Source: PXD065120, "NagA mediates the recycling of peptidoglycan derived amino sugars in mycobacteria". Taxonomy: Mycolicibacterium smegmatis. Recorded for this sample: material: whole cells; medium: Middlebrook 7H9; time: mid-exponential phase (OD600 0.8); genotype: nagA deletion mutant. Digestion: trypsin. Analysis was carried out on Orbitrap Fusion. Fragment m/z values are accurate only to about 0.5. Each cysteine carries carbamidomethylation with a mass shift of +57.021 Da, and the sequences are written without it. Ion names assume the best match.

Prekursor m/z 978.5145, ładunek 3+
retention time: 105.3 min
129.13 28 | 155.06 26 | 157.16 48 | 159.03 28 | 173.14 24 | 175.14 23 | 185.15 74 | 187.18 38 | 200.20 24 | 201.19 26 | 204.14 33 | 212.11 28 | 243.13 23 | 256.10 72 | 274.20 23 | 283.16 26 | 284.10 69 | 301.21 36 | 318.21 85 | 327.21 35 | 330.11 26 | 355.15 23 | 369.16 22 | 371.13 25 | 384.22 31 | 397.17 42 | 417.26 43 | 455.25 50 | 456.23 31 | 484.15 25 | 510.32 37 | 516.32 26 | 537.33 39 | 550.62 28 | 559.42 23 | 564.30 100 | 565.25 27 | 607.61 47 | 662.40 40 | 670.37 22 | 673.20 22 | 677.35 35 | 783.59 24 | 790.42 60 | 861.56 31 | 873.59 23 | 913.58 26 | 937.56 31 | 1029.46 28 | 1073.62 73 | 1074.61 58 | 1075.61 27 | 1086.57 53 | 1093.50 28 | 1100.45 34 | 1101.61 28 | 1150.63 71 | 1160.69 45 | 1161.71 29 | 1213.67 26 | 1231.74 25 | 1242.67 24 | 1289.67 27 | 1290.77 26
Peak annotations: 204.14 y2 +GK | 318.21 y3 +N | 417.26 y4 +V | 564.30 y5 +F | 283.16 y5++ | 677.35 y6 +I | 790.42 y7 +L | 1073.62 y10 +PGE | 537.33 y10++ | 1160.69 y11 +S | 1289.67 y12 +E | 185.15 b2 +AL | 256.10 b3 +A | 327.21 b4 +A | 384.22 b5 +G | 455.25 b6 +A | 861.56 b10 | 516.32 b12++ +LG | 1231.74 b14 +SL | 673.20 b15++ +L | 129.13 y1-H2O | 1213.67 b14-H2O | 157.16 a2 | 565.25 y5 isotope | 1074.61 y10 isotope | 1161.71 y11 isotope | 1290.77 y12 isotope
What it could be:
* ALAAGASTAM[Oxidation]LGSLLAGTAESPGELIFVNGK, confident
Mods: oxidation on M10 | Formula: C128H213N33O43S | Theoretical neutral mass: 2932.5216 Da | Mass error: +0.0 ppm | Share of listed intensity explained: 50% | Bonds covered: 18 of 30 | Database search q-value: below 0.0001 | Protein: Inosine-5'-monophosphate dehydrogenase (guaB, I7G4D6) | Protein positions: 421-451 | Organism: Mycolicibacterium smegmatis